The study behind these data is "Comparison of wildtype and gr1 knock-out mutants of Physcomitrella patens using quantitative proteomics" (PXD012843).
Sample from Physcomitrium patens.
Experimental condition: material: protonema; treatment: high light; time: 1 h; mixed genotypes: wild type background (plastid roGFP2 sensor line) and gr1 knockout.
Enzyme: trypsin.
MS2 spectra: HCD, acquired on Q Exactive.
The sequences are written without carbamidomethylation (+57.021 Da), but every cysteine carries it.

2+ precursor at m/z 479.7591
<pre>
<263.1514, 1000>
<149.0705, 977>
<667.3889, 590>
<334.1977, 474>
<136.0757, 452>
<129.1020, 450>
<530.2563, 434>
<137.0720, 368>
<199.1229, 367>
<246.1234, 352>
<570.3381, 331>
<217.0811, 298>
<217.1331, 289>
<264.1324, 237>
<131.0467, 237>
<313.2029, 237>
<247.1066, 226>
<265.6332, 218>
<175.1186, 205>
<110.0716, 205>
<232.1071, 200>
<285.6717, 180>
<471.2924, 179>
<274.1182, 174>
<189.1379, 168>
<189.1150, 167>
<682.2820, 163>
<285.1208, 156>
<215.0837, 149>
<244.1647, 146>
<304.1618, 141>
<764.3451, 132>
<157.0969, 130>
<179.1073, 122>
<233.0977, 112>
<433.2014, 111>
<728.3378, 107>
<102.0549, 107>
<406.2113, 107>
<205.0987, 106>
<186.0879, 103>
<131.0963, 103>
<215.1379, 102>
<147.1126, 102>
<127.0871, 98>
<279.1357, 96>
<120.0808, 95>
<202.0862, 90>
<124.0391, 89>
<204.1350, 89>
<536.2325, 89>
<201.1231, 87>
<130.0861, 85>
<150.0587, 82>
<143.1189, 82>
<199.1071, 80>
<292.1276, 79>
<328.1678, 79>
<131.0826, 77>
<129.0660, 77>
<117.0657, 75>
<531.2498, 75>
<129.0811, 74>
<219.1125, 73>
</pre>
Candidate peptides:
  QYPPGLQR: medium, 75%
Observed mass: 957.504 Da
Ion assignments: 136.0757 [imm. Y], 175.1186 [y1], 264.1324 [a2], 274.1182 [b2-H2O], 285.6717 [y5^2+], 292.1276 [b2], 334.1977 [y6^2+], 570.3381 [y5], 667.3889 [y6]